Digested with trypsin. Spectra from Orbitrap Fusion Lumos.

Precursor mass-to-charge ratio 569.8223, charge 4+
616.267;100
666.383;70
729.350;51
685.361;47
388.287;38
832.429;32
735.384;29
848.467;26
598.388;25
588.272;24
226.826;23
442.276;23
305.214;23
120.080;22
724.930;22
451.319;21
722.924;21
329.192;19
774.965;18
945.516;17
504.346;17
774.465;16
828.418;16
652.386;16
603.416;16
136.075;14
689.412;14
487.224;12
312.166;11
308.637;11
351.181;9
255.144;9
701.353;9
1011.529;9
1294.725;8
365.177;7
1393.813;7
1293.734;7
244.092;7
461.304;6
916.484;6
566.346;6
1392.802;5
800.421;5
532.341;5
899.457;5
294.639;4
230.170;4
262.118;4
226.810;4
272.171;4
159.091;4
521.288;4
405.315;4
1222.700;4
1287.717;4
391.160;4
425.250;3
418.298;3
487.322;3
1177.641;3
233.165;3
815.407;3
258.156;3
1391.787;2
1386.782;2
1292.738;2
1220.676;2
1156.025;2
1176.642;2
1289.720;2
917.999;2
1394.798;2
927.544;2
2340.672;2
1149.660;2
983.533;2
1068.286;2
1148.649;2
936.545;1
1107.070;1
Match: TRDNEIVAK[TMTpro]LFNELGPR, 99%
Mods: a TMTpro tag on K9 | Molecular formula: C94[13C]7H167N27[15N]2O30 | Calculated monoisotopic mass: 2275.2609 Da | Mass error: -0.4 ppm | Share of listed intensity explained: 67% | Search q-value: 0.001 | Observed mass: 2275.260 Da
Peaks accounted for: b5+ 616.267 | b9++ 666.383 | b6+ 729.350 | y6+ 685.361 | y7+ 832.429 | a5+ 588.272 | y4+ 442.276 | intact tag 305.214 | immonium F 120.080 | y10++ 724.930 | b10++ 722.924 | y3+ 329.192 | y11++ M+1 774.965 | y8+ 945.516 | internal AK[TMTpro] 504.346 | y11++ 774.465 | b7+ 828.418 | internal VAK[TMTpro] 603.416 | y9++ 689.412 | b4+ 487.224 | y3-NH3+ 312.166 | b5++ 308.637 | y2-NH3+ 255.144 | a6+ 701.353 | b6++ 365.177 | internal NE 244.092 | a7+ 800.421 | b8+ 899.457 | internal FN 262.118 | y2+ 272.171 | internal FNE 391.160 | y4-NH3+ 425.250 | y7-NH3+ 815.407 | b2+ 258.156 | b13++ 917.999